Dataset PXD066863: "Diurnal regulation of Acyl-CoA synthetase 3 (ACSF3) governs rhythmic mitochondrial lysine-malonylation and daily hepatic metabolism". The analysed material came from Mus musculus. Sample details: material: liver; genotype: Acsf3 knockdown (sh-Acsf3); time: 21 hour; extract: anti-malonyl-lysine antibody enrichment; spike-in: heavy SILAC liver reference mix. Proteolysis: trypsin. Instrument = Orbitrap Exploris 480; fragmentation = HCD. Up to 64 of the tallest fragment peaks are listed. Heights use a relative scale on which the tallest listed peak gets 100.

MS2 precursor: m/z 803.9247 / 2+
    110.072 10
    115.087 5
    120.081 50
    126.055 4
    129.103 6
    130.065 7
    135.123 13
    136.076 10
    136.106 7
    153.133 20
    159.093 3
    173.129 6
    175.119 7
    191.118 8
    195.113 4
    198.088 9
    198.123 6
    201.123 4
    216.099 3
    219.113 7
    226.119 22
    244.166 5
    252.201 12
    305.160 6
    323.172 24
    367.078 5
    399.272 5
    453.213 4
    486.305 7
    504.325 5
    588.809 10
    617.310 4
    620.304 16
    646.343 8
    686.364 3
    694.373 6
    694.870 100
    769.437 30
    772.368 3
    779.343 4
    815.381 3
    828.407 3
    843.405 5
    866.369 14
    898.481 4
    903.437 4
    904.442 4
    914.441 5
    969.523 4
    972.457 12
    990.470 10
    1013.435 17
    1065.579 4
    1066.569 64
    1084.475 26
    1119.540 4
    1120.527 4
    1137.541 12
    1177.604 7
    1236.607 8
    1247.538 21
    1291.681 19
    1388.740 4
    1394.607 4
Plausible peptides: {"FAPPQPAEPWSFVK(+6)": "firm"}
Molecular formula: C73[13C]6H109N17O19
Cleavages seen: 10 of 13
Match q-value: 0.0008
Observed mass: 1605.835 Da
Residues the ladder does not order: F1-A2, P4-Q5, P9-W10
Ions assigned:
- imm. F, 120.08
- y1-H2O, 135.12
- y1-NH3, 136.11
- y1, 153.13
- imm. W, 159.09
- a2, 191.12
- internal PP, 195.11
- internal PQ-CO, 198.12
- b2, 219.11
- internal PQ, 226.12
- y2, 252.20
- internal PPQ, 323.17
- y3, 399.27
- y4, 486.31
- y10-H2O(2+), 588.81
- internal PWSFV, 617.31
- internal PPQPAE, 620.30
- y11(2+), 646.34
- y12-NH3(2+), 686.36
- y12(2+), 694.87
- y6, 769.44
- y7, 898.48
- y8, 969.52
- y9, 1066.57
- y10-NH3, 1177.60
- y11, 1291.68
- y12, 1388.74